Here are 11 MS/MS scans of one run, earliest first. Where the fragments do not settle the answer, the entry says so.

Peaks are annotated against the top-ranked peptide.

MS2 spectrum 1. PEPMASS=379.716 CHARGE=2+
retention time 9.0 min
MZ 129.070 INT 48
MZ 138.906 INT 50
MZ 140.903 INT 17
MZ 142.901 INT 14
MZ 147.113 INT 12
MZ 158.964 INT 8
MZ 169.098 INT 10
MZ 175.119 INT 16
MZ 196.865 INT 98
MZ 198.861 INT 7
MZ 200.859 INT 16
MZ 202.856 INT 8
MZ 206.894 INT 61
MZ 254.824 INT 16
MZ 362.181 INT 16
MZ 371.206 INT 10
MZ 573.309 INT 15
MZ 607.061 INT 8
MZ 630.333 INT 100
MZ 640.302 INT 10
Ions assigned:
169.098,b2-NH3
175.119,y1
371.206,b5
573.309,y7
630.333,y8
First choice: KGAGGAAAR
Estimated confidence: 0.85
Other contenders: something else (prob. 0.15)

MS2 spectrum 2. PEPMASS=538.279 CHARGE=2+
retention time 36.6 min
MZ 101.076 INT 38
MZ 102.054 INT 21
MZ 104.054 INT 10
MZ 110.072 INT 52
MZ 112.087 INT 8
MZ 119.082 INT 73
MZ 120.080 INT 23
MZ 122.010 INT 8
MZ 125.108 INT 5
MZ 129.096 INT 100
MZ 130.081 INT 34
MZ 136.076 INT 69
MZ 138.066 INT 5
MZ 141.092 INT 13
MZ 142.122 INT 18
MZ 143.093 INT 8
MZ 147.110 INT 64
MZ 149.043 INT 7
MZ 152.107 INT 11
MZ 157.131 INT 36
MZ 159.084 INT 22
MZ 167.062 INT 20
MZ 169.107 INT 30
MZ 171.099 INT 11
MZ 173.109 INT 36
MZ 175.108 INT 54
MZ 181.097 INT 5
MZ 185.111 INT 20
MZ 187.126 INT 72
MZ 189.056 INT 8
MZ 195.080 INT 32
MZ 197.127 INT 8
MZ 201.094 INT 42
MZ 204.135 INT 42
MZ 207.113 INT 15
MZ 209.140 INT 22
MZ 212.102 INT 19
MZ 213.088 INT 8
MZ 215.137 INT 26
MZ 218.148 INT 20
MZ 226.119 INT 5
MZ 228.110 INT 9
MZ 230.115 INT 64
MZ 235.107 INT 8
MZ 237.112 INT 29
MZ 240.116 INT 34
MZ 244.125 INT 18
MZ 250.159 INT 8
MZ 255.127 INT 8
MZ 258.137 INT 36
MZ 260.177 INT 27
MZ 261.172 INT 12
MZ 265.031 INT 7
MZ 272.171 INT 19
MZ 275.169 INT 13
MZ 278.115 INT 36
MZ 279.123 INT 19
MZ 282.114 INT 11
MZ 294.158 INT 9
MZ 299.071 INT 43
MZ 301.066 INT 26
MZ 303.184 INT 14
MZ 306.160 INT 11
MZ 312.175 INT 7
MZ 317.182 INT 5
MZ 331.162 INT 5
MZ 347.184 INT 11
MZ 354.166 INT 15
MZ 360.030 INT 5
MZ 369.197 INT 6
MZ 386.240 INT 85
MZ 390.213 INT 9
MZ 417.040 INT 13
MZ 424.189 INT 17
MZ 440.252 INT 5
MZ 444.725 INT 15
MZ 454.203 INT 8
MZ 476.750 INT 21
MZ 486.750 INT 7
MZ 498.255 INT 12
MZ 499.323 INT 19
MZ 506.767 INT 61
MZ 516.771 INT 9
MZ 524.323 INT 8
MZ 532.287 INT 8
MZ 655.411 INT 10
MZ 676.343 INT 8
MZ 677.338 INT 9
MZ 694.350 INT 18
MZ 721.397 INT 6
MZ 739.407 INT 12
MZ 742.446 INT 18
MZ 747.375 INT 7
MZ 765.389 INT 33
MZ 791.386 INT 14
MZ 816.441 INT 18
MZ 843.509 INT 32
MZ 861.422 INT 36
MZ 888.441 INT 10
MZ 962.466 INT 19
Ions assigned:
197.127,b2-H2O
215.137,b2
218.148,y2
532.287,y4
747.375,y6
861.422,y8
962.466,y9
First choice: LTGGTNWQAK
Estimated confidence: 0.75
Other contenders: something else (prob. 0.25)
Another precursor seems to contribute: TQTSGVLPAAK (2+, m/z 536.80): b2 230.115, b3 331.162, y4 386.240, y5 499.323, y7 655.411, y8 742.446

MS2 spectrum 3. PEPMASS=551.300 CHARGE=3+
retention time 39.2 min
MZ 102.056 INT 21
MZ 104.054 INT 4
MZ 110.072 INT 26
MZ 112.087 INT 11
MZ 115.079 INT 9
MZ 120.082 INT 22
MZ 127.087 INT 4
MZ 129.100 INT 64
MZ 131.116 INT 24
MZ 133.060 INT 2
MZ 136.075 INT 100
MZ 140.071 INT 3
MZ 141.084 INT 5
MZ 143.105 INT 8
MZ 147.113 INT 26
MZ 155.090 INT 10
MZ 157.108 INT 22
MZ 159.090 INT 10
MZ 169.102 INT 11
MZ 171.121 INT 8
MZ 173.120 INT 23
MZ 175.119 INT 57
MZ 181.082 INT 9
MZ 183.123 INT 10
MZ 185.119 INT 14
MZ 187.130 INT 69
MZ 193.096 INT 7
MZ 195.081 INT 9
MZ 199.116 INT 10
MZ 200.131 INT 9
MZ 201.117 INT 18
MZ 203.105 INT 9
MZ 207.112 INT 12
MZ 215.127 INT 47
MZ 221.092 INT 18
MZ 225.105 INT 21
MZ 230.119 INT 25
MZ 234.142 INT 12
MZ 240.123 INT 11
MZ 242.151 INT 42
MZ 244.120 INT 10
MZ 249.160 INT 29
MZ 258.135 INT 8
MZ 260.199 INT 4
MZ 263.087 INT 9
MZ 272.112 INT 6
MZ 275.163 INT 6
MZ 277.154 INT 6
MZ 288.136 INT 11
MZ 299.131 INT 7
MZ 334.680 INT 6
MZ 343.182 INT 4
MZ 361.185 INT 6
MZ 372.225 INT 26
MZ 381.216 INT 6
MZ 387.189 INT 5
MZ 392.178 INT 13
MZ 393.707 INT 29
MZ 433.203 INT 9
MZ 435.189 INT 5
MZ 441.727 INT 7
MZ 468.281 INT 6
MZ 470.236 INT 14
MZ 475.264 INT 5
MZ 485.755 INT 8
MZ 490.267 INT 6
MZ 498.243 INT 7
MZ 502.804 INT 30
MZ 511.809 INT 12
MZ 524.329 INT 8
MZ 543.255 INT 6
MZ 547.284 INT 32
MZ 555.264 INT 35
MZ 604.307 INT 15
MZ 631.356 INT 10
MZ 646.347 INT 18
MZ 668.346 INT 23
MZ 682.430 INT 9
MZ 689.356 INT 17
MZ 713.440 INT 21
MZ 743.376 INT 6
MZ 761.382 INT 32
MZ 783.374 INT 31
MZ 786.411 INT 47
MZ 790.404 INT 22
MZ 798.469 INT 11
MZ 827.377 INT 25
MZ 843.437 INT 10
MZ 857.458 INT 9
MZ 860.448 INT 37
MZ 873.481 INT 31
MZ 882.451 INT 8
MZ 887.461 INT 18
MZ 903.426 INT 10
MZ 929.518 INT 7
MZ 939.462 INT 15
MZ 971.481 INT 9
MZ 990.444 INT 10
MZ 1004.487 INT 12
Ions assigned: -
First choice: no peptide assigned

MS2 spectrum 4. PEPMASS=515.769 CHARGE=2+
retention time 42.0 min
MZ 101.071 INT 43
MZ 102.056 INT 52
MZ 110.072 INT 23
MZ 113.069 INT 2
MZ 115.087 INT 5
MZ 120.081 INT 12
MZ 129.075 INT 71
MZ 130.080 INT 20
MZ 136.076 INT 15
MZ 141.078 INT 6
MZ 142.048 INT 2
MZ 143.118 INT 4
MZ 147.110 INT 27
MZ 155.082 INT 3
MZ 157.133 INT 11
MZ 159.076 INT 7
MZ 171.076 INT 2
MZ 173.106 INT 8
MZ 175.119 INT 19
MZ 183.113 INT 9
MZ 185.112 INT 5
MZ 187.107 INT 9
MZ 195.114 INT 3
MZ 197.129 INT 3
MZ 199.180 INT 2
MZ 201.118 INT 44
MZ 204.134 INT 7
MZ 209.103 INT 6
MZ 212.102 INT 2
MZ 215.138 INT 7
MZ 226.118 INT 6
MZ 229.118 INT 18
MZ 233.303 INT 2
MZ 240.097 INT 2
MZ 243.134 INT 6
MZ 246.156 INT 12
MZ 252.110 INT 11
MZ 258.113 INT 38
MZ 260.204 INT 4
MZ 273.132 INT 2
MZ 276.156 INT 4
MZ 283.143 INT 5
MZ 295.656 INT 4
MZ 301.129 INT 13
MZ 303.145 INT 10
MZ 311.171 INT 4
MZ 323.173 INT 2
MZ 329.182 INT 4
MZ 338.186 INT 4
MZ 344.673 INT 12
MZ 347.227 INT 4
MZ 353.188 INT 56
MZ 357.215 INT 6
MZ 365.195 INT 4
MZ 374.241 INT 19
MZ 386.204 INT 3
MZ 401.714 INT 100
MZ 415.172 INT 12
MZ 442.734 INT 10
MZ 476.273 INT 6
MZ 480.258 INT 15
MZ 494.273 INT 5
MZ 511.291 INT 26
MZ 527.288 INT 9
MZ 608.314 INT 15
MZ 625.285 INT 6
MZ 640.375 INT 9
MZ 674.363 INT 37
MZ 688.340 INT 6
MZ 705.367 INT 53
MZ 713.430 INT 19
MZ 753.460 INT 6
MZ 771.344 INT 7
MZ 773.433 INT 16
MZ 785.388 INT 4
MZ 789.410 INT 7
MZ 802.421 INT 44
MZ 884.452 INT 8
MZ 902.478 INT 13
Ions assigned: -
First choice: unknown

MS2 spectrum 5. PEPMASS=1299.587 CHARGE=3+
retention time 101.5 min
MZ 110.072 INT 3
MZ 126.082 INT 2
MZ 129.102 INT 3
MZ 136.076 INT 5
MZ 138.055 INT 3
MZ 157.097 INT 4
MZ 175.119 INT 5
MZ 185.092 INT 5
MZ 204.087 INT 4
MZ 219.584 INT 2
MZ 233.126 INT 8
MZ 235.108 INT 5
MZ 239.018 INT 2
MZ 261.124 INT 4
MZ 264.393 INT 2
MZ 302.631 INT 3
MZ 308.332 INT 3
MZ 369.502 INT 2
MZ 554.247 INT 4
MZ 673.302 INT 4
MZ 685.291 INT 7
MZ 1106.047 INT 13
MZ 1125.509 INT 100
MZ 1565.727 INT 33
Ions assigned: -
First choice: none found

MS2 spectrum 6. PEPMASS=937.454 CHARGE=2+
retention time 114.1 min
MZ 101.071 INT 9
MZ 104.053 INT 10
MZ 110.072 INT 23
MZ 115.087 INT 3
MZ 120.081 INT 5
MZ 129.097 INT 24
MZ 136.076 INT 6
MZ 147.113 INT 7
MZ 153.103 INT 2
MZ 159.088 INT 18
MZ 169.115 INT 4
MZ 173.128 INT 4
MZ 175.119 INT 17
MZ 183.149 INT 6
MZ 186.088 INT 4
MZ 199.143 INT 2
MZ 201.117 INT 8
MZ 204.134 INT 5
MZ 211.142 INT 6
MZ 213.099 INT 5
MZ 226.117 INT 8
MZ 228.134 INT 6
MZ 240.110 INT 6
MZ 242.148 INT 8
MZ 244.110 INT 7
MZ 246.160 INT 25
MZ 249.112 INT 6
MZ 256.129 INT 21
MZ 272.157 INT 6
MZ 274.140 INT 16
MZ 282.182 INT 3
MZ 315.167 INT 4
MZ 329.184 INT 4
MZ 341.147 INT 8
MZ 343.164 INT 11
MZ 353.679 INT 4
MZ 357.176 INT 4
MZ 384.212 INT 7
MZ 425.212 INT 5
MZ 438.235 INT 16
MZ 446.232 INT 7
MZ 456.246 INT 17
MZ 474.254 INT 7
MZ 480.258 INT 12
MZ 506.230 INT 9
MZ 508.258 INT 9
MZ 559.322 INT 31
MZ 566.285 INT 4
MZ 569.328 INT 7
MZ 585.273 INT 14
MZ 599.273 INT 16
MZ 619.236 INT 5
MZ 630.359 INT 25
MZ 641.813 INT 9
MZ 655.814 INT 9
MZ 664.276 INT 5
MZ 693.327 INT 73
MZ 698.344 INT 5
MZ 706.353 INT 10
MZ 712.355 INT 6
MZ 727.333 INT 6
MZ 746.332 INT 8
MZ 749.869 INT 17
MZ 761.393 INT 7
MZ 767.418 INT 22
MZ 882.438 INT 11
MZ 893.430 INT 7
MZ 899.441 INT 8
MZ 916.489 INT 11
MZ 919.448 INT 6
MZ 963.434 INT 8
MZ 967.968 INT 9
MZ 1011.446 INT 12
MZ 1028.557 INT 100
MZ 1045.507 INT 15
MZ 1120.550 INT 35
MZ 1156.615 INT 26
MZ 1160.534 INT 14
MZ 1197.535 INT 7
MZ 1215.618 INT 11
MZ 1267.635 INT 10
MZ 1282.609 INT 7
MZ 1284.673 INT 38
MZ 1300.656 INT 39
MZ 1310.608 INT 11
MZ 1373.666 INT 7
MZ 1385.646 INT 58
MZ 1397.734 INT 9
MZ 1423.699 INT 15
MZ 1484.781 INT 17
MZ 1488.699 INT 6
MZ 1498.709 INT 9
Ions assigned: -
First choice: no confident match

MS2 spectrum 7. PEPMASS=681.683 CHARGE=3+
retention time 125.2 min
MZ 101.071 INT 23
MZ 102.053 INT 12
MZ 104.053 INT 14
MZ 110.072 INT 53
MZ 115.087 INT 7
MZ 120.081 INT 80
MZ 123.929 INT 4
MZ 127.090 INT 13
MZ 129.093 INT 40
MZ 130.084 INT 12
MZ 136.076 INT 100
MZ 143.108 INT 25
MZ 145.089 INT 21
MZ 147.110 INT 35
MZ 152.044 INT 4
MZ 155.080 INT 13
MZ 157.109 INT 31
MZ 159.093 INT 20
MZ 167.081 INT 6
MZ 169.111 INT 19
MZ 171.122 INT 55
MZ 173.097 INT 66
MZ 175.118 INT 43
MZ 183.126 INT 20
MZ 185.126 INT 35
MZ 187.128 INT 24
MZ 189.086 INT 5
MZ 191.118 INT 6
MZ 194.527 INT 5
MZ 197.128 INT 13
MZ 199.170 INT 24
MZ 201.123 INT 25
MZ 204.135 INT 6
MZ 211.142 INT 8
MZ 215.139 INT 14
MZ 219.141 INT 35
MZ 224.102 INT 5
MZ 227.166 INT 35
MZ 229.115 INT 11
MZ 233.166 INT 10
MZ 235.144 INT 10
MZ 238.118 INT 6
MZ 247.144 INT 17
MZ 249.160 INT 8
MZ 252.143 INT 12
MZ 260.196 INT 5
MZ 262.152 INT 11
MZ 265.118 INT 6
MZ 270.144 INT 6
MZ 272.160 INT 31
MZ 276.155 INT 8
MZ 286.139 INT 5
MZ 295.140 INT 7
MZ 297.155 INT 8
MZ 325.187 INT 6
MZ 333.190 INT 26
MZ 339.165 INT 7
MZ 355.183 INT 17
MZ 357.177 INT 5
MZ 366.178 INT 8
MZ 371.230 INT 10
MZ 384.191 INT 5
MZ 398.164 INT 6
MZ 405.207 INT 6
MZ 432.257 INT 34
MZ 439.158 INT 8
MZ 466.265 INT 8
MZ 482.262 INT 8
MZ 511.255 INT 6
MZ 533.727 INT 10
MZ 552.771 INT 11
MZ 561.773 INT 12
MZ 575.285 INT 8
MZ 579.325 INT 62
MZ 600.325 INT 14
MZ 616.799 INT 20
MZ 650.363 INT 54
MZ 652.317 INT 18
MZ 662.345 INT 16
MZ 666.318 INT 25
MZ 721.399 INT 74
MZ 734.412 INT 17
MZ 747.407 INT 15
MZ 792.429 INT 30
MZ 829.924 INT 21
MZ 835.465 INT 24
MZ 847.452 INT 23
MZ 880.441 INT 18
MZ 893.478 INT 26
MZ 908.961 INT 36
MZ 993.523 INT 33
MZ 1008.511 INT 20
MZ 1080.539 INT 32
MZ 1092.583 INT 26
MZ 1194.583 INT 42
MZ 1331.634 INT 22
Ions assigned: -
First choice: no confident match

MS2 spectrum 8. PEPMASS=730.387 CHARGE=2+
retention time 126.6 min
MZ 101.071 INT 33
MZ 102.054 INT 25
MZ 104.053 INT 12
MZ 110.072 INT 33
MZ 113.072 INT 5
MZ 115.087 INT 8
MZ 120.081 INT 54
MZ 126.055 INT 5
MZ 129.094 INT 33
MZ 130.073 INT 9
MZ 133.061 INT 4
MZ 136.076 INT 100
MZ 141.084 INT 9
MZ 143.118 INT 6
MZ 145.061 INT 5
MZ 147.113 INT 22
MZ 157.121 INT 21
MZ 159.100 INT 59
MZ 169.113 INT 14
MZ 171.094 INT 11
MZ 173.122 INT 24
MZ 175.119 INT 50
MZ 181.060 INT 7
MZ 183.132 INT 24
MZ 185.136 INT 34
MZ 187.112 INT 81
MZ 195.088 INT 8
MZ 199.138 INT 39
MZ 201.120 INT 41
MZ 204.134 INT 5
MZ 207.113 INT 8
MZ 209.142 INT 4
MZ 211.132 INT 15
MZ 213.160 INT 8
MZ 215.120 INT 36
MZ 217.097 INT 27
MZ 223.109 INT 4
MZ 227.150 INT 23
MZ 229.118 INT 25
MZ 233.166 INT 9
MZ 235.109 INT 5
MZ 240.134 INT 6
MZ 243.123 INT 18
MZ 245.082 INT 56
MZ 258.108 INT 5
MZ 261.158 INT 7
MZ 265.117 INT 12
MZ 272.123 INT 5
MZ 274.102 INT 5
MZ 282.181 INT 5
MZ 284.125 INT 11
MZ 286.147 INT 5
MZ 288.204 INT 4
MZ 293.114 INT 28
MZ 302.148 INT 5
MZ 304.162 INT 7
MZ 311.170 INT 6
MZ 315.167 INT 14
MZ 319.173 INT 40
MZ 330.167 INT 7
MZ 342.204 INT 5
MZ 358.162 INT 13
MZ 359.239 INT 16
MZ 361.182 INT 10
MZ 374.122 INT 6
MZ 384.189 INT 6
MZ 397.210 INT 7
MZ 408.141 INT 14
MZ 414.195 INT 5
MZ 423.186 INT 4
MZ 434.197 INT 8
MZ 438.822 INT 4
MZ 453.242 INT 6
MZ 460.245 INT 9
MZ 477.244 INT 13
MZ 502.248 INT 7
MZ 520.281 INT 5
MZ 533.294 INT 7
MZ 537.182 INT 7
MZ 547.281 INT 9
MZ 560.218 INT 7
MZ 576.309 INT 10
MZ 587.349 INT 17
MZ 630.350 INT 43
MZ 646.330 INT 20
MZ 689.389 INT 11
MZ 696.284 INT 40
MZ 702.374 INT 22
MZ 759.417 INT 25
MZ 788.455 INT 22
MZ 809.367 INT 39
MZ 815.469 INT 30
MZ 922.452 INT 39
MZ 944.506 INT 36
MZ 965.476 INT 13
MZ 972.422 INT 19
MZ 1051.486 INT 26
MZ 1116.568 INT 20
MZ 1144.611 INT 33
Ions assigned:
102.054,immonium E
175.119,y1
201.120,a2
229.118,b2
288.204,y2
342.204,y6-NH3++
587.349,y5
944.506,y8
1144.611,y10
First choice: LDSSIDEILADIR
Estimated confidence: 0.55
Other contenders: something else (prob. 0.45)
Another precursor seems to contribute: DEYELLC[+45.9877]LDGSR (2+, m/z 729.82): y3 319.173, b3 408.141, y4 434.197, b4 537.182, y5 547.281, y6 696.284, y7 809.367, y8 922.452, y9 1051.486

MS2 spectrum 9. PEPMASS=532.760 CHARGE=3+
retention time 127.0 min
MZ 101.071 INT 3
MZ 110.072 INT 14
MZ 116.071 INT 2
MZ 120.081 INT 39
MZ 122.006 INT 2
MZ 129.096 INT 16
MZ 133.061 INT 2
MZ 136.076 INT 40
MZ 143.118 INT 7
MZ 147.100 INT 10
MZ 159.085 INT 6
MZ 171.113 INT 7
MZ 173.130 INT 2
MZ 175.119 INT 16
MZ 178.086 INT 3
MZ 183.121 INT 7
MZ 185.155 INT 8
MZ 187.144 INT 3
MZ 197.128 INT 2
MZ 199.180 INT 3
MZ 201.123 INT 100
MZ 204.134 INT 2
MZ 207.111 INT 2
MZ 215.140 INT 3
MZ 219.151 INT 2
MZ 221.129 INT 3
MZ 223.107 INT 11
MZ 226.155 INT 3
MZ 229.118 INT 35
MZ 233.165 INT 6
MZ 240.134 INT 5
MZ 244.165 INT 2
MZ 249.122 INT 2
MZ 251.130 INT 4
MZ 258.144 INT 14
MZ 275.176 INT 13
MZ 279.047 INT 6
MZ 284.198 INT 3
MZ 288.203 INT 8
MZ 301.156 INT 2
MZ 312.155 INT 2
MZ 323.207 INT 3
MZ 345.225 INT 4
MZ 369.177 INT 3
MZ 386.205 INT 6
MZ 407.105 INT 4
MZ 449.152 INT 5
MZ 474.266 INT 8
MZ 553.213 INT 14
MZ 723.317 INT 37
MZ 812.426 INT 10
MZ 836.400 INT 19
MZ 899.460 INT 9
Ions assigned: -
First choice: no peptide assigned

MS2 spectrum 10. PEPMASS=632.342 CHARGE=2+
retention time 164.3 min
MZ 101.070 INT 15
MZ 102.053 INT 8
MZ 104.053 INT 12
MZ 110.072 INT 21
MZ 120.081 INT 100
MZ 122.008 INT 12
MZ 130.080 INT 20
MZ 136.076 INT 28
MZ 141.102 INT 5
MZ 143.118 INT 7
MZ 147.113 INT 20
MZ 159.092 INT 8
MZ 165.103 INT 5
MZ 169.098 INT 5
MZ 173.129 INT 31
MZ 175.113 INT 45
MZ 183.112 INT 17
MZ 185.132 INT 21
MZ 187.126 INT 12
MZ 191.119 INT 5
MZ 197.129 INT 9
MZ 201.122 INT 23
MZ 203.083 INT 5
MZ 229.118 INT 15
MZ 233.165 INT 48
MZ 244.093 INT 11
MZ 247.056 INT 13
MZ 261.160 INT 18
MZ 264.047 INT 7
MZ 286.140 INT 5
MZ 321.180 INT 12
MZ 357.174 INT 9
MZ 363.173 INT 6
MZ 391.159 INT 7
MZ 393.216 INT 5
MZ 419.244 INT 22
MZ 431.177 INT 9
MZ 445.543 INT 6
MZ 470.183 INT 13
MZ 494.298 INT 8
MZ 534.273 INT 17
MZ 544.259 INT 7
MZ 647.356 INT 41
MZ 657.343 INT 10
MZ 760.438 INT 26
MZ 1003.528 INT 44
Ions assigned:
101.070,immonium Q
120.081,immonium F
147.113,y1
159.092,immonium W
261.160,y2
363.173,a3
391.159,b3
647.356,y5
760.438,y6
1003.528,b8
First choice: FQDIISIWNK
Estimated confidence: 0.25
Other contenders: something else (prob. 0.75)

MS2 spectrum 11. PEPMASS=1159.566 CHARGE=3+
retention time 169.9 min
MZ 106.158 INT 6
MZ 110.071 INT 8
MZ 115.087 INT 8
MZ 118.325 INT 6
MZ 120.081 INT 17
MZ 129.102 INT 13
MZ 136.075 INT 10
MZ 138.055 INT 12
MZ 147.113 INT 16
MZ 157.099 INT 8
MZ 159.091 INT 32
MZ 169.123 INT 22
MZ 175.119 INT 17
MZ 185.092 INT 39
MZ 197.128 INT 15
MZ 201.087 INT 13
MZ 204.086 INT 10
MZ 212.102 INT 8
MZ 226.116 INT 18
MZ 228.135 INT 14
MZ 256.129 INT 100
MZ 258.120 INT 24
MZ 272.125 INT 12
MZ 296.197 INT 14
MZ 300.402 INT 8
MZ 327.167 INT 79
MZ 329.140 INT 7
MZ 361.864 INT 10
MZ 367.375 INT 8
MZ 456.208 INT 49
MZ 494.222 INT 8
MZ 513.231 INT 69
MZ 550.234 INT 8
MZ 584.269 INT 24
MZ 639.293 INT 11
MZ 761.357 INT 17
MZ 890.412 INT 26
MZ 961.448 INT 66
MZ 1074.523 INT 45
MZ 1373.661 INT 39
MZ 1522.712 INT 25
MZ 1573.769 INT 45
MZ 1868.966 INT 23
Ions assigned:
129.102,y1-H2O
147.113,y1
157.099,a2
185.092,b2
197.128,PV internal
201.087,AE internal
212.102,GPG internal
228.135,a3
256.129,b3
272.125,AAE internal
296.197,PVV internal
327.167,b4
456.208,b5
513.231,b6
584.269,b7
761.357,y6
890.412,y7
961.448,y8
1074.523,y9
1373.661,y12
1868.966,y17
First choice: [+42.0106]-AAAAEGAGPGGGGGGAGAAEEPVVSLAEVLAENEELEK
Estimated confidence: 0.90

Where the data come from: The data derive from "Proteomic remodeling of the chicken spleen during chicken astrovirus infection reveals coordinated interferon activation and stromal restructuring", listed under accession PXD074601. The sample material stems from Gallus gallus. Conditions of this sample: strain: specific-pathogen-free White Leghorn; material: spleen; time: 4 days post-infection. Digestion of the proteins employed trypsin. Acquisition instrument: Q Exactive.